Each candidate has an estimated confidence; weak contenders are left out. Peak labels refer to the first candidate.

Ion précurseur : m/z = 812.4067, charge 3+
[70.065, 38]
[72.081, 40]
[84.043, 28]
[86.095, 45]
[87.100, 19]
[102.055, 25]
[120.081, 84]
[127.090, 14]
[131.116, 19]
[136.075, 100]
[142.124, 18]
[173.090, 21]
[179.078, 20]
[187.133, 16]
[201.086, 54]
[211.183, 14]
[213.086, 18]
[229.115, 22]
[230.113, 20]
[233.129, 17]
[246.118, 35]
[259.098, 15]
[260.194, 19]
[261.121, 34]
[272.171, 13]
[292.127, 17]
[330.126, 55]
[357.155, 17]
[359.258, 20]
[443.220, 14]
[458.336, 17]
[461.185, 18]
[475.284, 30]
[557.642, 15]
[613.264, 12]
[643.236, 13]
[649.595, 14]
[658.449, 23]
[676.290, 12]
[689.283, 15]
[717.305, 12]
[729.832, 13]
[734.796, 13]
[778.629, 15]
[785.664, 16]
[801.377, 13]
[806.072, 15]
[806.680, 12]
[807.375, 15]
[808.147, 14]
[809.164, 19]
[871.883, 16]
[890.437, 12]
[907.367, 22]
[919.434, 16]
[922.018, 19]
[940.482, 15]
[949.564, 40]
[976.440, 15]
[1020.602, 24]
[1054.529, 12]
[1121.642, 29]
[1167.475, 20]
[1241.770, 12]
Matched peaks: 260.194: y2; 359.258: y3; 458.336: y4; 658.449: y6; 949.564: y8; 475.284: y8(2+); 1020.602: y9; 1121.642: y10; 201.086: b2; 330.126: b3; 443.220: b4; 907.367: b8; 1167.475: b10; 173.090: a2; 213.086: DP internal; 229.115: ID internal; 230.113: QT internal; 261.121: PY internal; 292.127: YQ internal; 70.065: immonium P; 72.081: immonium V; 84.043: immonium E-18; 86.095: immonium L/I; 102.055: immonium E; 120.081: immonium F; 136.075: immonium Y
Possible peptides:
1. AEEIDFSDPYFTAYQTVVVLK, 99%
Modified residues: none; Elemental formula: C114H167N23O36; Precursor error: +1.6 ppm; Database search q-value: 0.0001; Neutral mass: 2434.198 Da; Order taken from the database: A1-E2, D5-D8, P9-Y10, Y14-Q15, T16-V17, L20-K21

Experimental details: The origin of the sample is Haloferax mediterranei ATCC 33500. Recorded for this sample: strain: R-4 (ATCC 33500); material: membrane fraction (detergent micelles); genotype: wild type; treatment: anaerobic with 50 mM nitrate (denitrifying); time: 6 days anaerobic incubation; medium: 20% salt water with 0.5% yeast extract; extract: Triton X-100 solubilised membrane proteins; method: reversed-phase peptide LC, positive ESI QTOF, Auto MS/MS. enzyme=trypsin. Spectra were acquired by CID fragmentation.